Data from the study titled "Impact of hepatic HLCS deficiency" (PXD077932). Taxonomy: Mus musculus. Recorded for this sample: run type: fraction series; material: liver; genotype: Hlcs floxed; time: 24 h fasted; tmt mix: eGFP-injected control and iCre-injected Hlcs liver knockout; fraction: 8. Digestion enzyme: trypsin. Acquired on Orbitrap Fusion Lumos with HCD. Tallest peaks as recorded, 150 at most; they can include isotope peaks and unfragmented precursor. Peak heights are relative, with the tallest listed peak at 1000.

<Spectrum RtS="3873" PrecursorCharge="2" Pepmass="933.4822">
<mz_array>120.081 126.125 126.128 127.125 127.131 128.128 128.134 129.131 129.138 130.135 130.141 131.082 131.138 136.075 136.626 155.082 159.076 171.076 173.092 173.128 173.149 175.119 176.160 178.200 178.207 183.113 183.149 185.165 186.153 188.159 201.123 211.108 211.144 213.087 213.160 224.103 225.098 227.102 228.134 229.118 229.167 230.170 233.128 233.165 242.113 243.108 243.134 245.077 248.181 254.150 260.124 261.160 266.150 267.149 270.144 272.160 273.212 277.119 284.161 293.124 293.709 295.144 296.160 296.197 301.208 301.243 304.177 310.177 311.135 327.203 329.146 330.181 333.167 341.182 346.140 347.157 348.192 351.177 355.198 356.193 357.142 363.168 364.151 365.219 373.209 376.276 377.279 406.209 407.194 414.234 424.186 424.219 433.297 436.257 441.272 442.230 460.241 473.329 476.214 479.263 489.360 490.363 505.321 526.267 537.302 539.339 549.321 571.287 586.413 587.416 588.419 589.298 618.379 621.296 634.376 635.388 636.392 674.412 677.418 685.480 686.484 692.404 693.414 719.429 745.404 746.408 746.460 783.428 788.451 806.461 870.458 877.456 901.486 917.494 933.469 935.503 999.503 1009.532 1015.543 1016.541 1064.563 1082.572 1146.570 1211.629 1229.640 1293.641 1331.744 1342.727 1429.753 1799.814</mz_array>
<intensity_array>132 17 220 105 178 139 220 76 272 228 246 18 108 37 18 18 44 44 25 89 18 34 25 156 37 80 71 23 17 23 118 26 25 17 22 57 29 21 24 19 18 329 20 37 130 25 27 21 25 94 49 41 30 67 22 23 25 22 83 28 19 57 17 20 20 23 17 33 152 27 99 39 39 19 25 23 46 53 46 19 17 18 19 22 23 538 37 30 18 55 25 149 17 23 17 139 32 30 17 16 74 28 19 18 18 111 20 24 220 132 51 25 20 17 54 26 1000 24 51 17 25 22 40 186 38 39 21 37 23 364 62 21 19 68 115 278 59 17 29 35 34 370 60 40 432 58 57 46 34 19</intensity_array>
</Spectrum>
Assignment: ISATSIFFESM(ox)PYK(tmt) (0.99)
PTMs: oxidation on M11 and a TMT 6/10/11-plex tag on K14
Formula: C84[13C]4H133N16[15N]O25S
Precursor error: +0.8 ppm
Explained intensity: 65%
Bonds covered: 12 of 13
Measured neutral mass: 1864.950 Da
Residues the ladder does not order: I1-S2
Peak labels: 120.081 = F immonium | 126.125 = tag reporter | 126.128 = tag reporter | 127.125 = tag reporter | 127.131 = tag reporter | 128.128 = tag reporter | 128.134 = tag reporter | 129.131 = tag reporter | 129.138 = tag reporter | 130.135 = tag reporter | 130.141 = tag reporter | 131.138 = tag reporter | 136.075 = Y immonium | 173.128 = a2 | 183.113 = b2-18 | 201.123 = b2 | 230.170 = tag ion | 242.113 = internal SAT-18 | 254.150 = b3-18 | 260.124 = internal SAT | 272.160 = b3 | 330.181 = internal SIF-18 | 346.140 = internal FES-18 | 347.157 = internal SATS | 348.192 = internal SIF | 355.198 = b4-18 | 364.151 = internal FES | 373.209 = b4 | 376.276 = y1 | 377.279 = y1 M+1 | 424.186 = internal FFE | 442.230 = b5-18 | 460.241 = b5 | 539.339 = y2 | 618.379 = y3-18 | 636.392 = y3 | 719.429 = y4-64 | 783.428 = y4 | 806.461 = y5-64 | 870.458 = y5 | 901.486 = precursor-64^2 | 935.503 = y6-64 | 999.503 = y6 | 1082.572 = y7-64 | 1146.570 = y7 | 1229.640 = y8-64 | 1293.641 = y8 | 1342.727 = y9-64 | 1429.753 = y10-64